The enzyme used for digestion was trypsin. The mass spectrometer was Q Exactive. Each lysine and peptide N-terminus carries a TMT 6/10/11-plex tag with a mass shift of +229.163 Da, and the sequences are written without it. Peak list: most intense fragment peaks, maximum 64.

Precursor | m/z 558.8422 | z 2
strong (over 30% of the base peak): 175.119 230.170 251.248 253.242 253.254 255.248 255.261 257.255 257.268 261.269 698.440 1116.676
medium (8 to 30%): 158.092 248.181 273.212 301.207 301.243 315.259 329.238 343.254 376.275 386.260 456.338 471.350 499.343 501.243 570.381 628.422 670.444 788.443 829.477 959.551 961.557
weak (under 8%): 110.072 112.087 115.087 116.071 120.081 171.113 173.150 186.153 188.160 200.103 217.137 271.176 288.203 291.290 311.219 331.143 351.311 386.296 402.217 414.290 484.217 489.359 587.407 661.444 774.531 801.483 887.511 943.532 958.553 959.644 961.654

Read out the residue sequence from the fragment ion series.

Taking the precursor at m/z 558.8422 with its charge of 2+, we get a neutral mass of 1115.670 Da.

y series from the C-terminal end, starting value H2O + H+ (19.018):
y1 175.119: +156.101 = R
y2 288.203: +113.084 = L/I
y 788.443: +500.240 = residues not identified by this step
From: last y ion; to: whole peptide (MH+); difference: 328.23 = V with the terminal +229.16

Beginning at a proton (1.007), read the b ions from the N-terminus:
b1 329.238: +328.231 = V with the terminal +229.16
b2 386.260: +57.022 = G
b3 499.343: +113.083 = L/I
b4 570.381: +71.038 = A
b5 698.440: +128.059 = Q
b6 829.477: +131.037 = M
Last b -> MH+ - H2O (whole peptide): 269.19 = maybe L/I + R; order not shown

The peptide in the match is VGLAQMLR, at 1115.669 Da by calculation. Note that the steps do not separate L from I.

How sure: confident
Ions assigned:
  230.170 whole tag
  175.119 y1
  698.440 b5
  1116.676 p
  570.381 b4
  499.343 b3
  788.443 y7
  386.260 b2
  158.092 y1-NH3
  301.243 a1
  329.238 b1
  829.477 b6
  471.350 a3
  670.444 a5
  271.176 y2-NH3
  112.087 imm R-NH3
  288.203 y2
  402.217 y3-NH3
  801.483 a6
  331.143 internal AQM